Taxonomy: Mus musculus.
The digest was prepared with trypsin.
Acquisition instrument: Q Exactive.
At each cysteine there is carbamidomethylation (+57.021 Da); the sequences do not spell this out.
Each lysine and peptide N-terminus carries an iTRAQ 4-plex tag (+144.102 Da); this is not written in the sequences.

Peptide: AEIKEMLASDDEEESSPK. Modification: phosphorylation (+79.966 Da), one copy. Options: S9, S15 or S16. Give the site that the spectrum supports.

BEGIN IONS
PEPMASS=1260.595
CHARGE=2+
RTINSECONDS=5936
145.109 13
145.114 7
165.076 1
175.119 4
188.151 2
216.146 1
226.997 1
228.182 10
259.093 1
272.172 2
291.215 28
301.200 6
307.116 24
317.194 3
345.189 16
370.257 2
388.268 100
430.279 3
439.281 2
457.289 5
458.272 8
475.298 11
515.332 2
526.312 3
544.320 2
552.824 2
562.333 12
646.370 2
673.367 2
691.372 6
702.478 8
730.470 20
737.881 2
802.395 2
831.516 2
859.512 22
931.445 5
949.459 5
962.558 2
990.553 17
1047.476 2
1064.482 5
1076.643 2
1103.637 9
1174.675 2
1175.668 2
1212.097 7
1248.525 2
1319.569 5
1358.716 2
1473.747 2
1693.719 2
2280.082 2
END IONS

y4 at 562.333, y5 at 691.372 and y7 at 949.459 will fit S9 but will not fit S15. The observation of y3 at 475.298, y4 at 562.333 and y5 at 691.372 is consistent with S9 and inconsistent with S16. Localized to S9: AEIKEMLAS(+79.97)DDEEESSPK.

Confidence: confident
Peaks accounted for: 291.215 y1; 388.268 y2; 475.298 y3; 562.333 y4; 691.372 y5; 949.459 y7; 1064.482 y8; 216.146 b1; 345.189 b2; 458.272 b3; 730.470 b4; 859.512 b5; 990.553 b6; 1103.637 b7; 1174.675 b8; 370.257 y2-H2O; 457.289 y3-H2O; 544.320 y4-H2O; 673.367 y5-H2O; 931.445 y7-H2O; 1248.525 y10-H3PO4; 1319.569 y11-H3PO4; 1358.716 b10-H3PO4; 1473.747 b11-H3PO4; 188.151 a1; 317.194 a2; 430.279 a3; 702.478 a4; 831.516 a5; 962.558 a6; 259.093 internal EE; 515.332 internal EIK; 646.370 internal IKEM; 145.109 tag ion; 1175.668 b8 M+1